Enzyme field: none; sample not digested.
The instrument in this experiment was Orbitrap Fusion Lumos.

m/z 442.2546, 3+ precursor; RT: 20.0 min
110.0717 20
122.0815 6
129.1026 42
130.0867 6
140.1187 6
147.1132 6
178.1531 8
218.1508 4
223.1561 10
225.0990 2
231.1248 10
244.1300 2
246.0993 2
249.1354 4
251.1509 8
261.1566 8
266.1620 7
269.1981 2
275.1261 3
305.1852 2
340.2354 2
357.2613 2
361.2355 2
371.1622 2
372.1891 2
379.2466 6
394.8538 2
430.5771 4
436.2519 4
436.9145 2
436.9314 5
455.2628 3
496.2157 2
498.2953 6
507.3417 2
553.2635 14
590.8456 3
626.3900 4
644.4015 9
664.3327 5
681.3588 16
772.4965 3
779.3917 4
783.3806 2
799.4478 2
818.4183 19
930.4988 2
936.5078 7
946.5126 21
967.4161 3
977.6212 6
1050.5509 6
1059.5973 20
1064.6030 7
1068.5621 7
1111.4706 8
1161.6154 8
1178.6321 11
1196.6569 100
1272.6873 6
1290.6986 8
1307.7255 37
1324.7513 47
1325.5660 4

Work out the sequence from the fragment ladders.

The neutral mass calculated from the precursor m/z 442.2546 and charge 3+ is 1323.742 Da.

y ladder as read from the C-terminus, with water plus a proton (19.018) as the base:
y1 147.1132: +128.0954 = K
y2 261.1566: +114.0434 = N
y4 553.2635: +292.1069 = a gap that may be E + Y (this step gives no order)
y5 681.3588: +128.0953 = K
y6 818.4183: +137.0595 = H
y7 946.5126: +128.0943 = K
y8 1059.5973: +113.0847 = L/I
y9 1196.6569: +137.0596 = H
The whole peptide (MH+) lies 128.09 above the last y ion, matching K

b ladder as read from the N-terminus, with a proton (1.007) as the base:
b2 266.1620: +265.1547 = a gap that may be H + K (this step gives no order)
b3 379.2466: +113.0846 = L/I
b4 507.3417: +128.0951 = K
b5 644.4015: +137.0598 = H
b6 772.4965: +128.0950 = K
b8 1064.6030: +292.1065 = a gap that may be E + Y (this step gives no order)
MH+ minus water minus the last b ion: 242.14 = a gap that may be E + L/I, or K + N (this step gives no order)

Result: KHLKHK{292.1065}NK, incomplete where a mass is shown. Mass does not tell L from I, so L stands for either.

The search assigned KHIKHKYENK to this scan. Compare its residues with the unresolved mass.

292.1065: YE, 292.106 by calculation
Calculated mass 1323.741 Da; observed 1323.742 Da.

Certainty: almost certain, 99%
Fragment ions: 110.07 = Imm-H | 129.10 = y1-H2O | 130.09 = y1-NH3 | 147.11 = y1 | 223.16 = int. HI-CO | 244.13 = y2-NH3 | 249.14 = b2-NH3 | 251.15 = int. HI | 261.16 = y2 | 266.16 = b2 | 361.24 = b3-H2O | 372.19 = y3-H2O | 379.25 = b3 | 436.25 = parent-H2O+++ | 507.34 = b4 | 553.26 = y4 | 626.39 = b5-H2O | 644.40 = b5 | 664.33 = y5-NH3 | 681.36 = y5 | 772.50 = b6 | 818.42 = y6 | 946.51 = y7 | 1059.60 = y8 | 1064.60 = b8 | 1161.62 = b9-NH3 | 1196.66 = y9 | 1324.75 = parent